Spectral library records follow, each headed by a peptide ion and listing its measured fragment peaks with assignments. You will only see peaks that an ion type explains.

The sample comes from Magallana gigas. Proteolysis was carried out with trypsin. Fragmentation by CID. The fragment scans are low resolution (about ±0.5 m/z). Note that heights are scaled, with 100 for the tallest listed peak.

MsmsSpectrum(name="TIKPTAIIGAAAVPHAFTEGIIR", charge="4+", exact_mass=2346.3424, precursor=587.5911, Mz=[419.88,448.35,483.84,504.06,519.50,555.01,569.38,570.94,604.44,620.44,656.05,691.62,725.44,727.05,755.64,812.09,838.59], abundance=[16.5,11.6,11.1,8.2,17.2,12.7,19.8,40.0,8.3,32.3,100.0,60.2,38.5,36.7,98.0,6.8,8.3], ion=["b8 2+","b9 2+","b10 2+","y15 3+","b11 2+","b12 2+","y5-H2O","y10 2+","b13 2+","y11 2+","y12 2+","y13 2+","b7","y14 2+","y15 2+","y16 2+","b8"])
Confidence: 0.99

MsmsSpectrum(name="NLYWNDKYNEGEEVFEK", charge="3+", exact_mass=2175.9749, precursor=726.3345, Mz=[228.03,391.30,598.11,651.34,670.85,699.47,744.18,801.16,837.43,838.53,894.25,951.77,975.76], abundance=[2.1,6.4,9.7,3.3,3.1,2.3,2.4,9.1,7.1,2.5,48.0,2.2,100.0], ion=["b2","b3","b9-NH3 2+","y5","b10 2+","b11 2+","y12 2+","y13 2+","y7","y7 M+1","y14 2+","b15 2+","y15 2+"])
Confidence: 0.99

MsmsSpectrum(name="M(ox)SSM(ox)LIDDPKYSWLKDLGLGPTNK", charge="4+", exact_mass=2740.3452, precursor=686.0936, Mz=[459.34,606.68,645.08,677.36,721.03,762.08,784.79,865.70,925.31,926.40], abundance=[2.4,100.0,12.2,19.3,15.1,9.7,8.6,8.6,6.7,2.6], ion=["y4","y16 3+","y17 3+","b6-H2O or y18-H2O 3+","y19 3+","b20 3+","b13-H2O 2+","y23 3+ or b23 3+","b8","b8 M+1"])
Confidence: 0.99

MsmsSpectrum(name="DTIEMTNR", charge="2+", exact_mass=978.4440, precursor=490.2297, Mz=[189.16,217.06,261.12,272.22,289.20,312.10,330.12,372.20,382.35,390.22,459.24,481.49,521.37,572.31,650.36,691.28,763.48], abundance=[4.6,9.4,7.0,7.4,13.1,21.3,7.8,13.1,32.7,33.4,23.3,91.7,49.5,6.3,100.0,7.8,40.6], ion=["a2","b2","y4 2+","y2-NH3","y2","b3-H2O","b3","y3-H2O","y6 2+","y3","b4","prec-H2O 2+","y4","b5-H2O","y5","b6","y6"])
Confidence: 0.99

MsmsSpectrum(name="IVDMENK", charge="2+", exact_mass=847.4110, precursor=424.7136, Mz=[185.16,213.17,261.23,328.28,415.99,521.28,588.33,636.33,735.35], abundance=[13.7,19.1,2.6,2.0,6.5,3.8,1.9,100.0,5.6], ion=["a2","b2","y2","b3","prec-H2O 2+","y4","b5","y5","y6"])
Confidence: 0.99

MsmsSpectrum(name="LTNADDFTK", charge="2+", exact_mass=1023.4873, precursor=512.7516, Mz=[187.16,215.15,395.37,400.34,405.87,503.71,613.33,625.32,630.34,696.36,793.47,810.40,811.38,911.49], abundance=[8.5,13.1,6.3,7.3,8.9,100.0,2.9,17.0,3.5,17.9,2.4,98.2,7.0,9.7], ion=["a2","b2","y3","b4","y7 2+","prec-H2O 2+","b6-NH3","y5","b6","y6","y7-NH3","y7","y7 M+1","y8"])
Confidence: 0.99